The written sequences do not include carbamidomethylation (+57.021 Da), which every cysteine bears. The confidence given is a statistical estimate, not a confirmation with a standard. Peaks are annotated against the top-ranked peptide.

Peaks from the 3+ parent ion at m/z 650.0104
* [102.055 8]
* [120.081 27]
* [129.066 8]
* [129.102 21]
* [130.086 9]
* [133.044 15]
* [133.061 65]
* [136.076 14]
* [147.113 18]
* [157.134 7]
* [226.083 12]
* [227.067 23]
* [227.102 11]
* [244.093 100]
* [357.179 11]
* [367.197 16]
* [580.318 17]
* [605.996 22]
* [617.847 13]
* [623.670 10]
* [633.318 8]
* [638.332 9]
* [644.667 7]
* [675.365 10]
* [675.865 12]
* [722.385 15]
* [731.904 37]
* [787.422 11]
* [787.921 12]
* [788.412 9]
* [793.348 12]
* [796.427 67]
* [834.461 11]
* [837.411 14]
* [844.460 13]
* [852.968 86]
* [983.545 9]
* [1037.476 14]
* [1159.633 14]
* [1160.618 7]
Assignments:
147.113,y1 +K
367.197,y3 +GY
722.385,y6 +NLQ
837.411,y7 +D
617.847,y10^2+ +RLK
675.365,y11^2+ +D
731.904,y12^2+ +L
796.427,y13^2+ +E
852.968,y14^2+ +L
244.093,b2 +DQ
357.179,b3 +L
129.102,y1-H2O
130.086,y1-NH3
787.422,y13-H2O^2+
787.921,y13-NH3^2+
844.460,y14-NH3^2+
226.083,b2-H2O
227.067,b2-NH3
102.055,imm(E)
136.076,imm(Y)
675.865,y11^2+ isotope
Leading candidate: DQLELDRLKDNLQGYK
Probability: 99%
Next best: none found
Chemical formula: C84H138N24O29 | Mass error: +1.6 ppm | Share of listed intensity explained: 65% | Bonds covered: 9 of 15 | From protein: TBC1 domain family member 2B (TBC1D2B, Q9UPU7) | Residues: 482-497

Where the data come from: Species sampled: Homo sapiens. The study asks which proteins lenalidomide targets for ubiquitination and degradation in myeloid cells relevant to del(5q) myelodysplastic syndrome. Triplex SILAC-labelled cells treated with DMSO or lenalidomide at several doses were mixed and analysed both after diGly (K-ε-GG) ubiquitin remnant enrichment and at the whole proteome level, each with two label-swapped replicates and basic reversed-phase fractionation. The sample: extract: whole proteome; method: triplex SILAC (light/medium/heavy), basic reversed-phase fractionation, Q Exactive; silac mix: light DMSO, medium lenalidomide 1 uM, heavy lenalidomide 10 uM; fraction: 06. Protein cleavage by trypsin. Fragmentation used: HCD.